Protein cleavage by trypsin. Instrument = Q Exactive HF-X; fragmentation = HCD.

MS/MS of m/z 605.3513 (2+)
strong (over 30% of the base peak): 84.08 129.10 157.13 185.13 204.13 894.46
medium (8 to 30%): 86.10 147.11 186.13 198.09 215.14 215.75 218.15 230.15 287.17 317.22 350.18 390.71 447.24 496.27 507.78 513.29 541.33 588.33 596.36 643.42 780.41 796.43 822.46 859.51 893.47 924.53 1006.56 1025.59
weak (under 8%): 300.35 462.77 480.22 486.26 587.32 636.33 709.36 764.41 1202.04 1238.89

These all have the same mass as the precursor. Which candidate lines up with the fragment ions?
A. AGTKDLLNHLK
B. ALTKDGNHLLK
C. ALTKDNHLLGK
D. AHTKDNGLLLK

C

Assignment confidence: 0.99
Labelled peaks:
84.08 immonium K-NH3
86.10 immonium L/I
129.10 y1-H2O
147.11 y1
157.13 a2
185.13 b2
186.13 y2-H2O
204.13 y2
215.14 internal-LT
230.15 internal-TK
317.22 y3
390.71 b7++
447.24 b8++
462.77 y8++
480.22 internal-DNHL
513.29 y9++
596.36 prec-H2O++
780.41 b7
796.43 y7
924.53 y8
1006.56 b9
1025.59 y9